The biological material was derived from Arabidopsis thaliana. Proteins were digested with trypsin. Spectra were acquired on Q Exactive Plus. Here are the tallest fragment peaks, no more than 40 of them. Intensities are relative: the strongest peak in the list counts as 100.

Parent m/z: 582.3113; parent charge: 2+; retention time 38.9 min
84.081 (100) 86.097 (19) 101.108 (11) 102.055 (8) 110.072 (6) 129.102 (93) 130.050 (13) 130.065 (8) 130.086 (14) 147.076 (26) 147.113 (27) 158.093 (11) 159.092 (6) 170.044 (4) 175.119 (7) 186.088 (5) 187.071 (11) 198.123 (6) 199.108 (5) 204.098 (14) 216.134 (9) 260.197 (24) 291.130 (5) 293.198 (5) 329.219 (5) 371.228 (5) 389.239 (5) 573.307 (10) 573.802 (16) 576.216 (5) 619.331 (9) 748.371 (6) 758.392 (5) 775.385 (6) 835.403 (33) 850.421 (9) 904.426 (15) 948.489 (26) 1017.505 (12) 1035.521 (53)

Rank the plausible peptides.
- KSISETEELK	99%

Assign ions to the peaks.
84.081 K-NH3 immonium, 129.102 y1-H2O, 1035.521 y9, 835.403 y7, 147.113 y1, 948.489 y8, 260.197 y2, 86.097 L/I immonium, 573.802 p-NH3++, 904.426 b8, 130.086 y1-NH3, 1017.505 b9, 101.108 a1, 573.307 p-H2O++, 216.134 b2, 619.331 y5, 102.055 E immonium, 198.123 b2-H2O, 775.385 b7, 748.371 y6, 329.219 b3, 389.239 y3, 371.228 y3-H2O, 199.108 b2-NH3

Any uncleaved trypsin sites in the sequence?
Yes, 1; the enzyme did not cut after K1.

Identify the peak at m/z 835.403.
Peak m/z 835.403 -> y7: the last 7 residues (SETEELK), charge 1+.

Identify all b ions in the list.
b2, b3, b7, b8 and b9.

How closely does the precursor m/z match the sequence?
Using the theoretical m/z of 582.3113, one obtains an error of -0.1 ppm.